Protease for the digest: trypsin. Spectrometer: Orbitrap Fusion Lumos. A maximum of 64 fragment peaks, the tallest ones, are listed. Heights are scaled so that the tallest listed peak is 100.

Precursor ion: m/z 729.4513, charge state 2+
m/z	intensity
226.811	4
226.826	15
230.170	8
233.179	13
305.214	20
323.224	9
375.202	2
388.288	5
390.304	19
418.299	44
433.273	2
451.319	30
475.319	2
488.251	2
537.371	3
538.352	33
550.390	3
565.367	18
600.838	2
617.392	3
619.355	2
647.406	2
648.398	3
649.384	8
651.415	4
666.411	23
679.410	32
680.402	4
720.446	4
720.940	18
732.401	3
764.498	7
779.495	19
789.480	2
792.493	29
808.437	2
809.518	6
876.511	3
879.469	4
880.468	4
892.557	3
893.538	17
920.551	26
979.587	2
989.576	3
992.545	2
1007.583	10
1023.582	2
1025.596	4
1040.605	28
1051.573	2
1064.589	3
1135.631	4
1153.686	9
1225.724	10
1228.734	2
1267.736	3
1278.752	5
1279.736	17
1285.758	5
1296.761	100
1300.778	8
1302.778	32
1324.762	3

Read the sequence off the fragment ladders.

The precursor is at m/z 729.4513, its charge is 2+, and its neutral mass is 1456.888 Da.

The y ladder begins at 19.018 (water plus a proton) and is read from the C-terminus:
y1 451.319: +432.301 = K(+304.21)
y2 538.352: +87.033 = S
y3 666.411: +128.059 = Q
y4 779.495: +113.084 = L/I
y5 893.538: +114.043 = N
y6 1040.605: +147.067 = F
The whole peptide (MH+) lies 417.29 above the last y ion, matching L/I with the terminal +304.21

b series, N-terminal residue first, counted from a proton (1.007):
b1 418.299: +417.292 = L/I with the terminal +304.21
b2 565.367: +147.068 = F
b3 679.410: +114.043 = N
b4 792.493: +113.083 = L/I
b5 920.551: +128.058 = Q
b6 1007.583: +87.032 = S
From the final b ion to the full peptide (MH+, water subtracted): 432.30 = K(+304.21)

The match is the peptide (tmtpro)-LFNLQSK(tmtpro). Its calculated mass is 1456.890 Da. Telling L from I takes more than these masses.

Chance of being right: 0.99
Identified fragments: b1 (418.30); y2 (538.35); b3 (679.41); y1 (451.32); b4 (792.49); y6 (1040.61); b5 (920.55); y3 (666.41); cleaved tag (305.21); y4 (779.50); a1 (390.30); precursor-17^2+ (720.94); b2 (565.37); y5 (893.54); b6 (1007.58); y3-17 (649.38); a4 (764.50); precursor-18^2+ (720.45); a3 (651.42); a2 (537.37); y3-18 (648.40); y5-17 (876.51); a5 (892.56); b6-18 (989.58); a6 (979.59); internal-FNL (375.20); y6-17 (1023.58)